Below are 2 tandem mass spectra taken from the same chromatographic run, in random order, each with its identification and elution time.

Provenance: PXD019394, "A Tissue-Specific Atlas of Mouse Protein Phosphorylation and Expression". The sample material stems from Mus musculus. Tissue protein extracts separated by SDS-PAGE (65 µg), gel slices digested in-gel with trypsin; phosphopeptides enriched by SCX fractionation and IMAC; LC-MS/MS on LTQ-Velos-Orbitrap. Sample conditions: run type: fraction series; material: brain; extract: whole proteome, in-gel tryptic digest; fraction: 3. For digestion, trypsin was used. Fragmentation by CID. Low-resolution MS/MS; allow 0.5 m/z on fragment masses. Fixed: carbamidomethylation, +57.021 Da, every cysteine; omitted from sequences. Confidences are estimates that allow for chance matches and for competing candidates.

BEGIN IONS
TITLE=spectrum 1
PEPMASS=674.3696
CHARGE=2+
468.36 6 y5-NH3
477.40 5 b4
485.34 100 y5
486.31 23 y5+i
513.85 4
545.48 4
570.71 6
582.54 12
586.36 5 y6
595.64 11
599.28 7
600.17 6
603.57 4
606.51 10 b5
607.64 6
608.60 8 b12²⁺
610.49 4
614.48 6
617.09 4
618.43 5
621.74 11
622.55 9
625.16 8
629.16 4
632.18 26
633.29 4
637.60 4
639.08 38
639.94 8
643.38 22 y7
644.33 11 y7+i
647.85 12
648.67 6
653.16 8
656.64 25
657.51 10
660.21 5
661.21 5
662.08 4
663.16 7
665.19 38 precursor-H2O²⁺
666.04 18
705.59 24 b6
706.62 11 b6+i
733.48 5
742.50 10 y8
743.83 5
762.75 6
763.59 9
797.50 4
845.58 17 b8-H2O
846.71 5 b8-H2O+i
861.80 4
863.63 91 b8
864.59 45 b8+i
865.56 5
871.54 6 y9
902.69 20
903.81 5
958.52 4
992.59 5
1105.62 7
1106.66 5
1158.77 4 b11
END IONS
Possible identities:
#1 LHIIEVGTPPTGN [confident]
tR = 49.1 min

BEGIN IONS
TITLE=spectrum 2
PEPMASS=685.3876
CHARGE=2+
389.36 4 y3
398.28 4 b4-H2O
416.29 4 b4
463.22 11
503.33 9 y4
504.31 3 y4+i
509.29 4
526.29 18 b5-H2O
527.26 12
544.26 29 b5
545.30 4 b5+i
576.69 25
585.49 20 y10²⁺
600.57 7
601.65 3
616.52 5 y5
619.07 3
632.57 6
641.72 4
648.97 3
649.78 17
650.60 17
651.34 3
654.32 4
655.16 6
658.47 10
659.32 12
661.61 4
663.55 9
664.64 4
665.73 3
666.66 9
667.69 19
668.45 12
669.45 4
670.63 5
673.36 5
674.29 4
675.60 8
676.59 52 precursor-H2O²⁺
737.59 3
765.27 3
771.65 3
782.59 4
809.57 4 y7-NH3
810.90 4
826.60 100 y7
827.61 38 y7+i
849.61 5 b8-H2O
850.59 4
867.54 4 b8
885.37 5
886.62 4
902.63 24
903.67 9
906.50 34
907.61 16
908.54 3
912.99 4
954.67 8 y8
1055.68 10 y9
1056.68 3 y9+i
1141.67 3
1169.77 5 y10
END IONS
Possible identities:
#1 SLNTQPILNLEK [confident]
tR = 53.0 min